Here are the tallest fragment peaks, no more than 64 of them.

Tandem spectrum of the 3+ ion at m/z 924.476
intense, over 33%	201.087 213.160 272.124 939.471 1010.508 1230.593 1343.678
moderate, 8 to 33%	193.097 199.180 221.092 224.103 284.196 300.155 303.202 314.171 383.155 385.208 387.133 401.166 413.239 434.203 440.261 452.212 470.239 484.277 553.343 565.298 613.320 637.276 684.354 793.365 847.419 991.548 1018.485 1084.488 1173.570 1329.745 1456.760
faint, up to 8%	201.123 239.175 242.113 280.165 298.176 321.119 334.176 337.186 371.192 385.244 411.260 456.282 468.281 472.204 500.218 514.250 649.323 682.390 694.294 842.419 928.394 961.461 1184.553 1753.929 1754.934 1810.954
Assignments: y3 +GVK at 303.202, y4 +H at 440.261, y5 +L at 553.343, y6 +E at 682.390, y7 +C(+57.02) at 842.419, y8 +P at 939.471, y8^2 at 470.239, y9 +A at 1010.508, y10 +Y at 1173.570, y11 +G at 1230.593, y12 +I at 1343.678, y13 +I at 1456.760, y16 +PSL at 1753.929, y17 +G at 1810.954, b2 +VL at 213.160, b3 +A at 284.196, b4 +E at 413.239, b5 +A at 484.277, b6 +E at 613.320, b7 +A at 684.354, b8 +Y at 847.419, b9 +N at 961.461, b10 +G at 1018.485, b12-H2O at 1184.553, a4 at 385.244, a5 at 456.282, int(GY-CO) at 193.097, int(AE) at 201.087, int(SL) at 201.123, int(GY) at 221.092, int(GPS-H2O) at 224.103, int(GPS) at 242.113, int(AEA) at 272.124, int(PSL-H2O) at 280.165, int(PSL) at 298.176, int(LAE) at 314.171, int(IGY) at 334.176, int(LAEA) at 385.208, int(PC(+57.02)E) at 387.133, int(AEAE) at 401.166, int(PSLI) at 411.260, int(PC(+57.02)EL) at 500.218, int(PC(+57.02)ELH) at 637.276, int(PC(+57.02)ELHG) at 694.294, y16+i at 1754.934
Candidates:
  VLAEAEAYNGPSLIIGYAPC(+57.02)ELHGVK - 0.99
Modifications: carbamidomethylation on C20
Molecular formula: C125H195N31O38S
Bond coverage: 20 of 25
Source protein: Pyruvate:ferredoxin oxidoreductase (nifJ, C7GD83)
Neutral mass: 2770.406 Da
Residues the ladder does not order: V1-L2, P11-L13, G24-K26

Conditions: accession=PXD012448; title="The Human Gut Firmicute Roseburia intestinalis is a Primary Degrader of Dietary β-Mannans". Sample origin: Roseburia intestinalis L1-82. Cleaved with trypsin. MS instrument: Q Exactive | fragmentation: HCD.